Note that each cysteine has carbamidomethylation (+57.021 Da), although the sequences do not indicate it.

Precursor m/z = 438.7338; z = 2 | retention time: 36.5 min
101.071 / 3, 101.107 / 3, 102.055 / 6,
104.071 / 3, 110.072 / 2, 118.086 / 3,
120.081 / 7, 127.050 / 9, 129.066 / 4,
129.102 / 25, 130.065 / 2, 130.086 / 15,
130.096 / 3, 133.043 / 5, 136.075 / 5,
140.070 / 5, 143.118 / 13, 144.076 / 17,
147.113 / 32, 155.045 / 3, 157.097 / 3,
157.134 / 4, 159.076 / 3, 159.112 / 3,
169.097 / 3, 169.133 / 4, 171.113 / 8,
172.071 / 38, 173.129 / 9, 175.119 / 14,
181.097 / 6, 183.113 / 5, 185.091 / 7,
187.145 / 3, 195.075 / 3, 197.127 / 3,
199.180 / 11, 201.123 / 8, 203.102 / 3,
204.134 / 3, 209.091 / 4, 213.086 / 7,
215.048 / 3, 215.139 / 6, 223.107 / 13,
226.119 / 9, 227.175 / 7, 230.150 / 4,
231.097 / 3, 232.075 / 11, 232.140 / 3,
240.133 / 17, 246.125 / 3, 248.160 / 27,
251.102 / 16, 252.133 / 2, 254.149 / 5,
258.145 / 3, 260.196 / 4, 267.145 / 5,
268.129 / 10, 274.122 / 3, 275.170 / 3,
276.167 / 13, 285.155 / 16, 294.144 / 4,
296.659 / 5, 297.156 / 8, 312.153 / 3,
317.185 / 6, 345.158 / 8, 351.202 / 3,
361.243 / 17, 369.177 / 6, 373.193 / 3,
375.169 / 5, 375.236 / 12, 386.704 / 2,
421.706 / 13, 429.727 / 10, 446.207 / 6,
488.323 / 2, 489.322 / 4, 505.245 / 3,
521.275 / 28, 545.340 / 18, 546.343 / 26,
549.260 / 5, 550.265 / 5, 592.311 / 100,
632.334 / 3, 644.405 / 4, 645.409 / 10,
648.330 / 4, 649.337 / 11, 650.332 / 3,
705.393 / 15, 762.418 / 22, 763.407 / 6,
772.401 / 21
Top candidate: NGLACLTK [0.99]
Mods: only the fixed ones | Formula: C36H65N11O12S | Calculated monoisotopic mass: 875.4535 Da | Cleavages seen: 7 of 7 | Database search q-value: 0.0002 | Protein's organism: Marchantia polymorpha | Residues the ladder does not order: none
Peak assignments: 592.311 = y5, 172.071 = b2, 147.113 = y1, 521.275 = y4, 248.160 = y2, 129.102 = y1-H2O, 762.418 = y7, 361.243 = y3, 144.076 = a2, 285.155 = b3, 705.393 = y6, 130.086 = y1-NH3, 143.118 = int. GL-CO, 232.075 = int. AC, 268.129 = b3-NH3, 429.727 = parent-H2O²⁺, 171.113 = int. GL, 345.158 = int. LAC, 215.139 = int. LT, 446.207 = int. ACLT, 133.043 = C(cam) immonium, 267.145 = b3-H2O, 375.169 = int. CLT, 296.659 = y5²⁺, 230.150 = y2-H2O, 246.125 = int. CL-CO, 197.127 = int. LT-H2O, 187.145 = int. LT-CO, 101.107 = K immonium, 155.045 = b2-NH3, 274.122 = int. CL, 252.133 = y4-H2O²⁺

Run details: Sample species: Marchantia polymorpha. Proteins were proteolysed with trypsin. For these measurements the instrument was Q Exactive Plus and fragmentation was done by HCD.